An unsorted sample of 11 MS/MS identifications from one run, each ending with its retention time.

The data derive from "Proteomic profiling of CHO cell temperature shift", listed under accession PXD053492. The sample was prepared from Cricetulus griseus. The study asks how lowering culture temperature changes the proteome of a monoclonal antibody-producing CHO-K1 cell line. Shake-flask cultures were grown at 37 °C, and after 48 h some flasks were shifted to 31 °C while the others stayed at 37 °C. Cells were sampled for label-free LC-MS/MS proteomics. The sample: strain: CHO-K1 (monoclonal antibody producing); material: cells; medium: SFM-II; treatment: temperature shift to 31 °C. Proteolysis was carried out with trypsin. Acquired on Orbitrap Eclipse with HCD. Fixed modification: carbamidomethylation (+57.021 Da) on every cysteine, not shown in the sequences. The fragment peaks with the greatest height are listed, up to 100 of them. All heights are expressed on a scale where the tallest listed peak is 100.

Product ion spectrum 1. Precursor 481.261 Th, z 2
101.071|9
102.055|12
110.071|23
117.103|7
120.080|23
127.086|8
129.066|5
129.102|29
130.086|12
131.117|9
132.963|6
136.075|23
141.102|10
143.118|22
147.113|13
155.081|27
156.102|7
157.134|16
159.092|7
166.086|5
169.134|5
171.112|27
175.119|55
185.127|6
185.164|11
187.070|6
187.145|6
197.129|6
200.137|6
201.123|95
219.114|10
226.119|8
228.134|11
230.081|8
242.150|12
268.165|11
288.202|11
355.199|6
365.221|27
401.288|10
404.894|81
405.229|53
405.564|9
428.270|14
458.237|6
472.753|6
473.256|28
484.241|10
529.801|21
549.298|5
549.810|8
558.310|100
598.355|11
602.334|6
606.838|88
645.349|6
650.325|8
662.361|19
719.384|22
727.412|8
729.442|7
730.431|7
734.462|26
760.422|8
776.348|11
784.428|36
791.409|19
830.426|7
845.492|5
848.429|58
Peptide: LGENM[Oxidation]ILR
Posterior probability: 99%
Annotation:
immonium E	102.055
a2	143.118
b2	171.112
y1	175.119
y2	288.202
y3	401.288
prec-NH3^2	472.753
y5	662.361
y6-CH4SO	727.412
y7-CH4SO	784.428
y6	791.409
y7-H2O	830.426
y7	848.429
Elution time: 65.1 minutes

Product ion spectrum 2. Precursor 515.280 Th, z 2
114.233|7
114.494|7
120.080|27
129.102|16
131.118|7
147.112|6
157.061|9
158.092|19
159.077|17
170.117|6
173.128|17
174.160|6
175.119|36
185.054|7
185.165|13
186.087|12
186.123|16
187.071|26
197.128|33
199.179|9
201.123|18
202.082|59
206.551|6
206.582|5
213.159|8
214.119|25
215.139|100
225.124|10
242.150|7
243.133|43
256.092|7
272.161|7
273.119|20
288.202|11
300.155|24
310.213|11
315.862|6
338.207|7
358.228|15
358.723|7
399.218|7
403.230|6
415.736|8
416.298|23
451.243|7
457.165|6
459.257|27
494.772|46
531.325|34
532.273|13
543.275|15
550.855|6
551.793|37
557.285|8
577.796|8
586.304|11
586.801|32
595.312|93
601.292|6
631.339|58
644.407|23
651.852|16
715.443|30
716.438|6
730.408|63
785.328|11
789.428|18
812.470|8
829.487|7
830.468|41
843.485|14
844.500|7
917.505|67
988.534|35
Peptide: DAIVVELDR
Posterior probability: 99%
Annotation:
y1-NH3	158.092
a2	159.077
y1	175.119
b2	187.071
a3	272.161
y2-NH3	273.119
b3	300.155
b4	399.218
y3	403.230
y4	532.273
y5	631.339
y6	730.408
y7	843.485
Elution time: 74.6 minutes

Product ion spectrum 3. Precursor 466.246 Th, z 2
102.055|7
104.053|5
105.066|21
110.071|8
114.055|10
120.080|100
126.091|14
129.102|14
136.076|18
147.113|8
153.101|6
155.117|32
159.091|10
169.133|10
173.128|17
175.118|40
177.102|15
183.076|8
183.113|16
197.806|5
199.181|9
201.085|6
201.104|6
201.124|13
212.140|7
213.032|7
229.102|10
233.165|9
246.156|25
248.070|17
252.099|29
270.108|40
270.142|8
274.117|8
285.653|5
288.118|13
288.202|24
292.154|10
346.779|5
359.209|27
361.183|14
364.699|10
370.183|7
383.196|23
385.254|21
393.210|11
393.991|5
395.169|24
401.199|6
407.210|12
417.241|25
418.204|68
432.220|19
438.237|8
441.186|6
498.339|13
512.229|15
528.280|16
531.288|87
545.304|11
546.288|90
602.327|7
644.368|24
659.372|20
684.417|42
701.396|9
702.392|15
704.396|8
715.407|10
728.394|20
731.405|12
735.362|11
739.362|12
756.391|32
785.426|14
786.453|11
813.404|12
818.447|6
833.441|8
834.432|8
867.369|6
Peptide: [Acetyl]-ASSLLGGER
Posterior probability: 99%
Annotation:
immonium E	102.055
b1	114.055
y1	175.118
b2-H2O	183.076
b2	201.085
b3-H2O	270.108
b3	288.118
y3	361.183
b4-H2O	383.196
b4	401.199
y4	418.204
y5	531.288
y6	644.368
y7	731.405
b8-H2O	739.362
Looks chimeric with: HVGM[Oxidation]AVAGLLADAR/3 at m/z 466.25, with y2 246.156, y4 432.220, b5 512.229, y5 545.304, y7 715.407
Elution time: 77.4 minutes

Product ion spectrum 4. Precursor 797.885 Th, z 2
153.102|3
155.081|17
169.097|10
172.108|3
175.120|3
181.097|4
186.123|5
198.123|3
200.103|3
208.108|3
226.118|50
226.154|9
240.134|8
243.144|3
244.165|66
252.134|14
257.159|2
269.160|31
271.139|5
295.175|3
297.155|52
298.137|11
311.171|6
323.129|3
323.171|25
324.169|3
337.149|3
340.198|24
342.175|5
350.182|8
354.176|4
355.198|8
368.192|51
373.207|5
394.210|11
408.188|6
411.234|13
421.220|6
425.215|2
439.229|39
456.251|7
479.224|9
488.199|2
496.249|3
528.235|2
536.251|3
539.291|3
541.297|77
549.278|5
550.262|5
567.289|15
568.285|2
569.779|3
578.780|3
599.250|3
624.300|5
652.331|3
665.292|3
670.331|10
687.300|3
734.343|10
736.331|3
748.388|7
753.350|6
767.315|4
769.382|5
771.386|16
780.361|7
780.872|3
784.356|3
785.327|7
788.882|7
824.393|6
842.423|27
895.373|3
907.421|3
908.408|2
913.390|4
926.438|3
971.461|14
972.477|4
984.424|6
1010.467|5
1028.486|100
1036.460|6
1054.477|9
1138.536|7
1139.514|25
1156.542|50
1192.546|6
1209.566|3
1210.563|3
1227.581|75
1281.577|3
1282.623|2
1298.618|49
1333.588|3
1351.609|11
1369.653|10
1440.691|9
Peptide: GPAAAAQGEATEPAEPK
Posterior probability: 99%
Annotation:
b2	155.081
int. PA	169.097
int. AQ-CO	172.108
a3	198.123
int. AQ	200.103
b3-H2O	208.108
b3	226.118
y2-H2O	226.154
int. PAA	240.134
y2	244.165
a4	269.160
int. AAQ	271.139
b4	297.155
int. EPA	298.137
int. PAAA	311.171
a5	340.198
int. AAAQ	342.175
b5-H2O	350.182
y3-H2O	355.198
b5	368.192
y3	373.207
a6	411.234
b6-H2O	421.220
b6	439.229
a7	539.291
y5	541.297
b7-H2O	549.278
b7-NH3	550.262
b7	567.289
y11^2	578.780
y6-H2O	652.331
b9-NH3	736.331
b9	753.350
y16^2	769.382
y7	771.386
prec-H2O^2	788.882
b10	824.393
y8	842.423
b11-H2O	907.421
b11-NH3	908.408
y9	971.461
y10-H2O	1010.467
y10	1028.486
b12-H2O	1036.460
b12	1054.477
y11-H2O	1138.536
y11-NH3	1139.514
y11	1156.542
y12-H2O	1209.566
y12-NH3	1210.563
y12	1227.581
y13	1298.618
b15-H2O	1333.588
b15	1351.609
y14	1369.653
y15	1440.691
Elution time: 37.8 minutes

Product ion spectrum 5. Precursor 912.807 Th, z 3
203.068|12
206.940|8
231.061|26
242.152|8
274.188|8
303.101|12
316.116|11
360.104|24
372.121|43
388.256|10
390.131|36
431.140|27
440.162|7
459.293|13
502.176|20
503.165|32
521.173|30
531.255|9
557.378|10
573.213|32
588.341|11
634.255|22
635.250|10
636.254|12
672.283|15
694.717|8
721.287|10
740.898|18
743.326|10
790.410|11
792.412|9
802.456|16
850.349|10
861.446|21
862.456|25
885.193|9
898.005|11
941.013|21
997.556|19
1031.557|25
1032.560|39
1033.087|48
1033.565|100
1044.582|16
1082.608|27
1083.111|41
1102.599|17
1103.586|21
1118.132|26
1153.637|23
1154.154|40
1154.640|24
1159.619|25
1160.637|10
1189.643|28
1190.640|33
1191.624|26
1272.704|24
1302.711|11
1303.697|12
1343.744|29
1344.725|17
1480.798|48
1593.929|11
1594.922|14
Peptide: DDEAAAVALSSLIHALDELNMVAIVR
Posterior probability: 99%
Annotation:
a2	203.068
b2	231.061
y2	274.188
int. DEA	316.116
b3	360.104
b4	431.140
b5	502.176
y5	557.378
b6	573.213
b7	672.283
y13^2	740.898
b8	743.326
y7	802.456
y17^2	941.013
y18^2	997.556
y19^2	1033.087
y9	1044.582
y20^2	1082.608
y20^2 isotope	1083.111
y21^2	1118.132
y22^2	1153.637
y10	1159.619
y11	1272.704
y25-NH3^2	1302.711
y12	1343.744
y13	1480.798
Elution time: 147.3 minutes

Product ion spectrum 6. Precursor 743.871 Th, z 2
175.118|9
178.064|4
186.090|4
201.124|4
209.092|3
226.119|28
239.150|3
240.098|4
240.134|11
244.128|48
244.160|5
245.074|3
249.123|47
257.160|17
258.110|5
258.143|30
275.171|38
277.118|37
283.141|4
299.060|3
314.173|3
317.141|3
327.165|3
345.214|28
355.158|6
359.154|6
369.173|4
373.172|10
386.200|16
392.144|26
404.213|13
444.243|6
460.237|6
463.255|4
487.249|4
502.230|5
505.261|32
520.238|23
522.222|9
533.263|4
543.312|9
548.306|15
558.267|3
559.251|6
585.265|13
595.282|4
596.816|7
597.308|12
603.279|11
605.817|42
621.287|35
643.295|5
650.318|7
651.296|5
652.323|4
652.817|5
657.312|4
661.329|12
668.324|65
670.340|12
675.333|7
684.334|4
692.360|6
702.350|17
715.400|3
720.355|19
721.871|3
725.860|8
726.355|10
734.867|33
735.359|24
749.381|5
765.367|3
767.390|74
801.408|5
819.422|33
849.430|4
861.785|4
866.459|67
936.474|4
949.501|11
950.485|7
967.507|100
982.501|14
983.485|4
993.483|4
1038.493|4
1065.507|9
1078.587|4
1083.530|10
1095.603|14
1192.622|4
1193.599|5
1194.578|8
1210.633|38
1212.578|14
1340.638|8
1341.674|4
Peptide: FEDKTVVYTEQK
Posterior probability: 99%
Annotation:
int. TV	201.124
int. EQ-H2O	240.098
int. DK	244.128
int. ED	245.074
a2	249.123
y2-H2O	257.160
int. EQ	258.110
y2-NH3	258.143
y2	275.171
b2	277.118
int. EDK-H2O	355.158
int. TEQ	359.154
int. EDK	373.172
y3-H2O	386.200
b3	392.144
y3	404.213
int. DKTV	444.243
int. TVVY	463.255
y4-H2O	487.249
b4-H2O	502.230
y4	505.261
b4	520.238
int. YTEQ	522.222
b9-H2O^2	533.263
y9^2	548.306
y10-H2O^2	596.816
y10-NH3^2	597.308
b5-H2O	603.279
y10^2	605.817
b5	621.287
y5-H2O	650.318
y5-NH3	651.296
y11-H2O^2	661.329
y5	668.324
y11^2	670.340
a6	692.360
b6-H2O	702.350
b6	720.355
prec-H2O^2	734.867
prec-NH3^2	735.359
y6-H2O	749.381
y6	767.390
b7-H2O	801.408
b7	819.422
y7-NH3	849.430
y7	866.459
y8-H2O	949.501
y8-NH3	950.485
y8	967.507
b9	1083.530
y9	1095.603
y10-H2O	1192.622
y10-NH3	1193.599
y10	1210.633
b10	1212.578
b11	1340.638
Elution time: 40.9 minutes

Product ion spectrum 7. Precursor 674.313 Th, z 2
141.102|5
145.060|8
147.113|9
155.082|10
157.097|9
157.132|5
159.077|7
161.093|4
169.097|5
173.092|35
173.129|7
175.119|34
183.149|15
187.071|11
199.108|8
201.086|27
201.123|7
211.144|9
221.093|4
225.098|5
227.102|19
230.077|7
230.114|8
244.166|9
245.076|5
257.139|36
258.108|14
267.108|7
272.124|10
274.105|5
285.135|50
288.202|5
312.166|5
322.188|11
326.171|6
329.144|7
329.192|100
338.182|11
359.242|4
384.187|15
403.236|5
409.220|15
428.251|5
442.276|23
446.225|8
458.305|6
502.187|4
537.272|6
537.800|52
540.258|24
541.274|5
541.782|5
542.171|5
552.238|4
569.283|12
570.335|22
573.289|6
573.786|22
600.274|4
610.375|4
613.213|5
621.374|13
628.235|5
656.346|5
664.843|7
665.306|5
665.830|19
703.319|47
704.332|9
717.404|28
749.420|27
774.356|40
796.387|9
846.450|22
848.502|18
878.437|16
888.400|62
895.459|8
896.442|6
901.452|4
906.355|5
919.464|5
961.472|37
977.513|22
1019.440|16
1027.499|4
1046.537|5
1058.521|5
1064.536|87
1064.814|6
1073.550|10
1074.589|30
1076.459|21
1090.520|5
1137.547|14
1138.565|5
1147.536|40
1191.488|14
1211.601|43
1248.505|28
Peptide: AEGEDEFQIPGR
Posterior probability: 99%
Annotation:
a2	173.092
y1	175.119
b2	201.086
a3	230.114
b3	258.108
y3-NH3	312.166
y3	329.192
y4	442.276
y5	570.335
b6-H2O	613.213
prec-H2O^2	665.306
y6	717.404
y7	846.450
y8	961.472
y9	1090.520
y10	1147.536
Looks chimeric with: HFSVEGQLEFR/2 at m/z 674.84, with b2 285.135, y2 322.188, b5 600.274, y7 878.437, y9 1064.536, y10 1211.601
Elution time: 68.5 minutes

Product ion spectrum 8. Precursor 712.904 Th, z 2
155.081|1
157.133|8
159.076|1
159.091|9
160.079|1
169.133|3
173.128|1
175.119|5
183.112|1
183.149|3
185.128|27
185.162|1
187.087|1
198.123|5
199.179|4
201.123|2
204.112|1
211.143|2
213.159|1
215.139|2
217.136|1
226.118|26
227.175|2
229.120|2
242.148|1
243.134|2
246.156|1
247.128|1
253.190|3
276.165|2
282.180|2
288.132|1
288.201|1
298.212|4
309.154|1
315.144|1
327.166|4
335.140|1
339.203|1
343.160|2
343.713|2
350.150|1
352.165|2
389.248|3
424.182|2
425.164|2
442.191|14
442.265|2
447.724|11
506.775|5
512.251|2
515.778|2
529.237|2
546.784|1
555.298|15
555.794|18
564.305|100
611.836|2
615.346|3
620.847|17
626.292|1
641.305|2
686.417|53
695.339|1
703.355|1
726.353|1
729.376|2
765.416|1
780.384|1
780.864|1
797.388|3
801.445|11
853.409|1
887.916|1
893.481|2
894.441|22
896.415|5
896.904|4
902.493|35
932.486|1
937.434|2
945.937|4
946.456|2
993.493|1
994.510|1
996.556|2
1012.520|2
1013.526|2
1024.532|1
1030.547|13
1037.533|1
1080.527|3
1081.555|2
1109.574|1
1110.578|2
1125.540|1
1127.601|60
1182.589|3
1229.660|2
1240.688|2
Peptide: LALPQTDPSLLTR
Posterior probability: 99%
Annotation:
a2	157.133
int. SL-CO	173.128
y1	175.119
int. SL-H2O	183.112
int. LP-CO	183.149
b2	185.128
int. PQ-CO	198.123
int. LL-CO	199.179
int. SL	201.123
int. LP	211.143
int. LT	215.139
int. PQ	226.118
int. LL	227.175
y2	276.165
int. ALP	282.180
b3	298.212
int. PQT-H2O	309.154
int. PQT	327.166
int. LPQ	339.203
y6^2	343.713
y3	389.248
int. PQTD	442.191
y9-H2O^2	506.775
y9^2	515.778
y10-H2O^2	555.298
y10-NH3^2	555.794
y10^2	564.305
y11-H2O^2	611.836
y11^2	620.847
y6	686.417
y7	801.445
y8	902.493
y9-NH3	1013.526
y9	1030.547
y10-NH3	1110.578
y10	1127.601
y11	1240.688
Elution time: 89.0 minutes

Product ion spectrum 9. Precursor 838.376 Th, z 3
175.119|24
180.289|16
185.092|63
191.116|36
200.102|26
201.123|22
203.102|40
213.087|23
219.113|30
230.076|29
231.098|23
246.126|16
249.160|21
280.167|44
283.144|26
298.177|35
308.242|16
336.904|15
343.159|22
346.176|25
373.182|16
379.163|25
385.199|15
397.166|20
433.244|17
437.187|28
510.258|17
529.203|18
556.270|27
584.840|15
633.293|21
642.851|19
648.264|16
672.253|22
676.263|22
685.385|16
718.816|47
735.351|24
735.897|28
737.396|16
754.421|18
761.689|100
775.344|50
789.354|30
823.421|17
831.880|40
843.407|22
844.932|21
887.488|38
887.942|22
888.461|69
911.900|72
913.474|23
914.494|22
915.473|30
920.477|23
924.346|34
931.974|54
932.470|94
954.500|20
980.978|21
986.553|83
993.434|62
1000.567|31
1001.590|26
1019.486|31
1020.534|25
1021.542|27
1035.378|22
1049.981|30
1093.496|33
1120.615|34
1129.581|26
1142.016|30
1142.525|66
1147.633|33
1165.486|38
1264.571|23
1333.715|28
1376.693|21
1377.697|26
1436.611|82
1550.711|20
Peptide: ETPSLYCLLGDVLQDHSCYDK
Posterior probability: 99%
Annotation:
a2	203.102
b2-H2O	213.087
b2	231.098
b4-H2O	397.166
b5-H2O	510.258
y5	672.253
y12^2	718.816
y13^2	775.344
y14^2	831.880
y15^2	911.900
y7	924.346
y16^2	993.434
y8-NH3	1035.378
y17^2	1049.981
y18^2	1093.496
y19^2	1142.016
y19^2 isotope	1142.525
y9	1165.486
y10	1264.571
y12	1436.611
Elution time: 127.4 minutes

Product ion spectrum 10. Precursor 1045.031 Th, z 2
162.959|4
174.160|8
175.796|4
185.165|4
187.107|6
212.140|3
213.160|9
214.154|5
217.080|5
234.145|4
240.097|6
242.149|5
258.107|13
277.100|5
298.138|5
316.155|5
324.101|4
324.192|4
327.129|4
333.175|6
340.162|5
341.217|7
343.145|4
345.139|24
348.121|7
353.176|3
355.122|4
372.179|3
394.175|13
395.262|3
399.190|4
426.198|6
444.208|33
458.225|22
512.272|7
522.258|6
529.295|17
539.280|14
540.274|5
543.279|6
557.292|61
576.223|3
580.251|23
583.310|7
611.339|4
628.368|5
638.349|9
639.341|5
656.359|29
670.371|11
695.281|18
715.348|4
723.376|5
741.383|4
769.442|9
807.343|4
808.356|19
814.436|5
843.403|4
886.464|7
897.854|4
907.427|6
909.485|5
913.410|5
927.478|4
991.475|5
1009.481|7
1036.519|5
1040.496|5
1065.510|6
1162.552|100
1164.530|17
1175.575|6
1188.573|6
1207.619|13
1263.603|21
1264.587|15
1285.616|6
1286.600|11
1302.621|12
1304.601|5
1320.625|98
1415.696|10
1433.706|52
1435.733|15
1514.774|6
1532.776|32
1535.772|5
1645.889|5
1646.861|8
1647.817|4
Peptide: VSEQIVIGTPGTVLDWCSK
Posterior probability: 99%
Annotation:
int. IV-CO	185.165
b2	187.107
int. IV	213.160
int. QI-CO	214.154
int. SE	217.080
y2	234.145
int. EQ-H2O	240.097
int. QI	242.149
int. EQ	258.107
b3-H2O	298.138
int. SEQ-H2O	327.129
int. QIV	341.217
int. SEQ	345.139
y3	394.175
b4-H2O	426.198
b4	444.208
int. SEQI	458.225
a5	529.295
b5-H2O	539.280
b5	557.292
y4	580.251
int. PGTVLD	583.310
a6	628.368
b6-H2O	638.349
b6	656.359
y5	695.281
b7	769.442
y15-H2O^2	814.436
y7	907.427
prec-NH3^2	1036.519
y9	1065.510
y10	1162.552
y11	1263.603
y12-H2O	1302.621
y12	1320.625
y13-H2O	1415.696
y13	1433.706
y14-H2O	1514.774
y14	1532.776
Elution time: 108.1 minutes

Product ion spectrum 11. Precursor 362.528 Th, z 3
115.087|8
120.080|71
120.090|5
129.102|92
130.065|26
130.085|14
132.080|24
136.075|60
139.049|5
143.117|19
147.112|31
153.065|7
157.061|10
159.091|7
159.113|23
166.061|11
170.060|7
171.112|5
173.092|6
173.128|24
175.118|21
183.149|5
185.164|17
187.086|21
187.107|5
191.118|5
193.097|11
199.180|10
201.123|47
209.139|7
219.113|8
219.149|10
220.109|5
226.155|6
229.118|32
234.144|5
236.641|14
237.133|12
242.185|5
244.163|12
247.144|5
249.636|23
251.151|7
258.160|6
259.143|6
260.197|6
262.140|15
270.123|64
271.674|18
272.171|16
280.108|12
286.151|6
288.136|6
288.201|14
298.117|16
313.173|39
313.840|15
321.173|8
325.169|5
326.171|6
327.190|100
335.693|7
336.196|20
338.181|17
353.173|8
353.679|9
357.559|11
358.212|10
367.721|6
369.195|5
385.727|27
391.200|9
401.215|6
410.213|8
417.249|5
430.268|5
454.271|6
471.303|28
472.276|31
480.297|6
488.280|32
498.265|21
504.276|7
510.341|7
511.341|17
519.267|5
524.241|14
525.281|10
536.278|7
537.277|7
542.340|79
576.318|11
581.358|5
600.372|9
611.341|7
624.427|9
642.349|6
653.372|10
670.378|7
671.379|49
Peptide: EWVEAARPK
Posterior probability: 99%
Annotation:
y1-H2O	129.102
y1-NH3	130.085
y1	147.112
immonium W	159.091
y2-H2O	226.155
y2	244.163
y5^2	271.674
a2	288.136
b2-H2O	298.117
y6-H2O^2	327.190
y6^2	336.196
y7^2	385.727
y4-NH3	454.271
y4	471.303
y5	542.340
y6-H2O	653.372
y6	671.379
Elution time: 36.1 minutes